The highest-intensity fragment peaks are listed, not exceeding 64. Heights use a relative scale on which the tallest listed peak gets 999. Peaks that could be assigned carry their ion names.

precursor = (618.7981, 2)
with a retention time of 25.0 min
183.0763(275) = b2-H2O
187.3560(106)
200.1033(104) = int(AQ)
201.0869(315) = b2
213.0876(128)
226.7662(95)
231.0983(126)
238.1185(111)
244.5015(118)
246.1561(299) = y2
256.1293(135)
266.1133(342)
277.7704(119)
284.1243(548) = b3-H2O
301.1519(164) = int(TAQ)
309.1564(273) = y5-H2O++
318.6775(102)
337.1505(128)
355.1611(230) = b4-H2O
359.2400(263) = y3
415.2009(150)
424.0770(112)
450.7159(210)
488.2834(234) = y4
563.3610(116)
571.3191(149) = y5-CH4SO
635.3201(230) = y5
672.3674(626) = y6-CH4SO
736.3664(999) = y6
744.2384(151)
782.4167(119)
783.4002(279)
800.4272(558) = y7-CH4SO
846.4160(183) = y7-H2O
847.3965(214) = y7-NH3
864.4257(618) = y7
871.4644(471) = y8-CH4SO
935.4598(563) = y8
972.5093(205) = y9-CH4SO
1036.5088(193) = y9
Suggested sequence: EATAQTM(ox)EIAR
Certainty: near certain
Mods: oxidation on M7 | Formula: C49H85N15O20S | Precursor mass error: +0.0 ppm | Intensity explained: 74% | Backbone bonds with an ion: 8 of 10 | Protein match: Methionine--tRNA ligase (metG, P59077) | Position in protein: 454-464 | Measured neutral mass: 1235.582 Da | Residues whose order the peaks leave open: E1-A2, A10-R11

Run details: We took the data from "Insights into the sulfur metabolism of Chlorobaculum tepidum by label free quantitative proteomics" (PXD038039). Origin (species): Chlorobaculum tepidum TLS. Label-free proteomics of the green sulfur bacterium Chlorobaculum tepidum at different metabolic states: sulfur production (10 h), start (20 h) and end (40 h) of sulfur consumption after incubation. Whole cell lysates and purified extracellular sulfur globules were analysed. Experimental condition: material: extracellular sulfur globules; time: 40 hours post incubation. Protease: trypsin. Spectra were acquired by HCD fragmentation.